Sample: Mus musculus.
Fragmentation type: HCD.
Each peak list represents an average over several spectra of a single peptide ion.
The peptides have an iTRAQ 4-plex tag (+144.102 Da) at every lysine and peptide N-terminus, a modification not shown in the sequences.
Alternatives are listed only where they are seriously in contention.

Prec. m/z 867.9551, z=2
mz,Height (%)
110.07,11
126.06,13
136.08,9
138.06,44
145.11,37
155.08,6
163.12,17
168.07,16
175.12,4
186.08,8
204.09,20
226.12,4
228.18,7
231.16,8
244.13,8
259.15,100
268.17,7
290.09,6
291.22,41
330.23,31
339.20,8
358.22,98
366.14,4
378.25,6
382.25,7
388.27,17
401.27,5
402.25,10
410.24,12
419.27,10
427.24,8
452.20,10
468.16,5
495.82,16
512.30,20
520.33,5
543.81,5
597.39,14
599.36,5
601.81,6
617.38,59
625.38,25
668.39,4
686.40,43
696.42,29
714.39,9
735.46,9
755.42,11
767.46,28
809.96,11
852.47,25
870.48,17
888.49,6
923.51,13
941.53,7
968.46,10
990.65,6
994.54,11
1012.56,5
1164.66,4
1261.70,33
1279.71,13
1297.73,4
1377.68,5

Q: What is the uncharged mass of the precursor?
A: Taking the proton mass 1.00728 off the m/z and then multiplying by 2 gives 1733.896 Da.

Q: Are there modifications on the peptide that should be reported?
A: The answer is yes: phosphorylation on S10.

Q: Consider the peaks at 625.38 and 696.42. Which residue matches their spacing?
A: For a gap of 71.04, the match is alanine (A), with residue mass 71.04.

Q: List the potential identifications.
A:
1. NVPGLAAPSS(+79.97)PTQK, probability 95%

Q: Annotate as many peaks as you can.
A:
m/z 291.22: y1
m/z 419.27: y2
m/z 520.33: y3
m/z 617.38: y4
m/z 968.46: y7
m/z 1377.68: y12
m/z 259.15: b1
m/z 358.22: b2
m/z 512.30: b4
m/z 625.38: b5
m/z 696.42: b6
m/z 767.46: b7
m/z 401.27: y2-H2O
m/z 402.25: y2-NH3
m/z 599.36: y4-H2O
m/z 686.40: y5-H3PO4
m/z 870.48: y7-H3PO4
m/z 941.53: y8-H3PO4
m/z 1012.56: y9-H3PO4
m/z 1279.71: y12-H3PO4
m/z 231.16: a1
m/z 330.23: a2
m/z 597.39: a5
m/z 155.08: int. PG
m/z 268.17: int. PGL
m/z 339.20: int. PGLA
m/z 410.24: int. PGLAA
m/z 145.11: whole tag

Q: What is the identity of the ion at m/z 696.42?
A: m/z: 696.42 | Ion: b6 | Description: the first 6 residues (NVPGLA), charge 1+

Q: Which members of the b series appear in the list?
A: b1, b2, b4, b5, b6 and b7.

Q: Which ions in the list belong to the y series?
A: y1, y2, y3, y4, y7 and y12.

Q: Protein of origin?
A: Serine/threonine-protein phosphatase 6 regulatory subunit 2 (Ppp6r2, Q8R3Q2), residues 661 to 674.